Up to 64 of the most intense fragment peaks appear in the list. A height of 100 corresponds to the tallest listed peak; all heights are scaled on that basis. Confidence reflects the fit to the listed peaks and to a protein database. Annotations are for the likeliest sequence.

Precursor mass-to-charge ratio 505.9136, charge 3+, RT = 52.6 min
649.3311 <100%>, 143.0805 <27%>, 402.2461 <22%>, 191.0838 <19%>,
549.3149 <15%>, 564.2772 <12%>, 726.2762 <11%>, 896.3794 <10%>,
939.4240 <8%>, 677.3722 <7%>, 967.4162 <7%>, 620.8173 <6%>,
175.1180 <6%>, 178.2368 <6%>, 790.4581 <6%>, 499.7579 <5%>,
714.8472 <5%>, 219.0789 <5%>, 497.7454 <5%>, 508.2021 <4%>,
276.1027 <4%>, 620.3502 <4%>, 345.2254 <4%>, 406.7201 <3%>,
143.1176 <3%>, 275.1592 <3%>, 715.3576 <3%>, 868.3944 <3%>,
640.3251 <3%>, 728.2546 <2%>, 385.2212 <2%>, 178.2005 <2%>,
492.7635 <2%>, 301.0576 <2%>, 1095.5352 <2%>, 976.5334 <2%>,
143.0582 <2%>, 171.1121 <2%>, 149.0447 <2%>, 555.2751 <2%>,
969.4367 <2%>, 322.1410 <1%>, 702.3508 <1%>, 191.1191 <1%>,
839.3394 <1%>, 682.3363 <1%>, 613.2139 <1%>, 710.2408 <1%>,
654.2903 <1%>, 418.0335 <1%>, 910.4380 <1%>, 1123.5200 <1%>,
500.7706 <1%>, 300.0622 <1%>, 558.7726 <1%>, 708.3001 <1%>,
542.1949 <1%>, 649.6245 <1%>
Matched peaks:
143.12: int(GL-CO)
171.11: int(GL)
175.12: y1
191.08: a2
219.08: b2
275.16: y5++
276.10: b3
345.23: y3
385.22: y4-NH3
402.25: y4
499.76: y10++
549.31: y5
555.28: y11-H2O++
564.28: y11++
620.35: y6
620.82: y12++
640.33: y13-H2O++
649.33: y13++
677.37: y7
714.85: y14++
726.28: b7
790.46: y8
896.38: b9
910.44: y9-NH3
939.42: a10
967.42: b10
Ranked matches:
* SMGLEADLGAFGGIR plus a sodium ion in place of a proton (+21.982 Da), site not determined, probability 90%
Neutral mass: 1514.719 Da

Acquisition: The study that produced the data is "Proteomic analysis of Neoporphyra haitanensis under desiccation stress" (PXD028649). Species of origin: Pyropia haitanensis. The protease here was trypsin. Instrument: Orbitrap Fusion Lumos, HCD.